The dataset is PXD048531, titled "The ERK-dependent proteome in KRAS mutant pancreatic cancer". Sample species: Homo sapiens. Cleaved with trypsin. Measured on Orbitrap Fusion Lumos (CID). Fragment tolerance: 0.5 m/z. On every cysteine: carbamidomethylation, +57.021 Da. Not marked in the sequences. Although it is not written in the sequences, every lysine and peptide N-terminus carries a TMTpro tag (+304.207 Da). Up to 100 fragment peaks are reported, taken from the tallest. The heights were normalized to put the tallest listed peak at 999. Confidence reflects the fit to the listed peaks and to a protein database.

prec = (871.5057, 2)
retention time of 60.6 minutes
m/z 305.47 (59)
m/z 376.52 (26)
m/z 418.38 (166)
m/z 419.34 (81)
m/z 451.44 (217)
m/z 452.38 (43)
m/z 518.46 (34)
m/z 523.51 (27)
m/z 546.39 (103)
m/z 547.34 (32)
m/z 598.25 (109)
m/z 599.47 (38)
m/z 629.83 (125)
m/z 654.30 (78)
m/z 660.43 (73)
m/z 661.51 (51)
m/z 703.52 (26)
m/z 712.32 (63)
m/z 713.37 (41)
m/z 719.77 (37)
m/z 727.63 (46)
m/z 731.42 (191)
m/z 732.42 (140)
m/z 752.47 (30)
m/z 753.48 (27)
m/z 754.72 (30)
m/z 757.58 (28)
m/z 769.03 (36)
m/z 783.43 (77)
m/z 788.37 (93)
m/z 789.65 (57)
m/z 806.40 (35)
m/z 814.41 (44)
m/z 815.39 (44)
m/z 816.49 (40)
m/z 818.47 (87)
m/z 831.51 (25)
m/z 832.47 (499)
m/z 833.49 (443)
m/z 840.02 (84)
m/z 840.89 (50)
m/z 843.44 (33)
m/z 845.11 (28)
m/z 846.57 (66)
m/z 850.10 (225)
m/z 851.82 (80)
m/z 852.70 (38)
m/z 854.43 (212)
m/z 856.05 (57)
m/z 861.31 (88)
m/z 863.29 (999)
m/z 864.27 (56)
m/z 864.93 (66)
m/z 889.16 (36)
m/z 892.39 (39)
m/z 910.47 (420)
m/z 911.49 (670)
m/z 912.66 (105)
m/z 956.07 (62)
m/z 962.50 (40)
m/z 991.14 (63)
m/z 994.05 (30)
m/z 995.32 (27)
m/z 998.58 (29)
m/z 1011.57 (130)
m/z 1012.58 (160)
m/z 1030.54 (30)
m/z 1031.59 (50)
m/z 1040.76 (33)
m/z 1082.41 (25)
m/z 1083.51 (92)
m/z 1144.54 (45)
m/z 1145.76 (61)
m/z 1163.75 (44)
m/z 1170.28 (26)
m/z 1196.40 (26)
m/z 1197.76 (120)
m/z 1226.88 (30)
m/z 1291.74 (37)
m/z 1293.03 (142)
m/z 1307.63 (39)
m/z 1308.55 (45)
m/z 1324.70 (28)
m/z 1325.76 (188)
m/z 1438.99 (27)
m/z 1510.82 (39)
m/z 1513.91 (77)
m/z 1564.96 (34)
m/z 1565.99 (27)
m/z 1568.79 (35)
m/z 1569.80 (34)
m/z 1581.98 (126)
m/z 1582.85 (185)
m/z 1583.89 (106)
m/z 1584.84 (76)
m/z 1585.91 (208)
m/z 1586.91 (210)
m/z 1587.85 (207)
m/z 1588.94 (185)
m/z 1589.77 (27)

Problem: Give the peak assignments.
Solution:
451.44 y1 +K
598.25 y2 +F
712.32 y3 +N
910.47 y5 +PT
1011.57 y6 +T
1324.70 y9 +QNA
418.38 b1 +L
546.39 b2 +Q
660.43 b3 +N
731.42 b4 +A
832.47 b5 +T
1030.54 b7 +PT
1144.54 b8 +N
1291.74 b9 +F
1307.63 y9-NH3
814.41 b5-H2O
815.39 b5-NH3
911.49 b6-H2O
1012.58 b7-H2O
518.46 a2
703.52 a4
863.29 precursor-NH3++
452.38 y1 iso1
547.34 b2 iso1
912.66 b6-H2O iso1

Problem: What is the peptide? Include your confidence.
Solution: LQNATPTNFK (near certain, 99%)

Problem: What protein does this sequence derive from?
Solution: Testis-expressed protein 10 (TEX10, Q9NXF1), residues 25 to 34.

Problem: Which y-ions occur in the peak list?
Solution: y1, y2, y3, y5, y6 and y9.

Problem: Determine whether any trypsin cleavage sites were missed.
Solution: None were missed.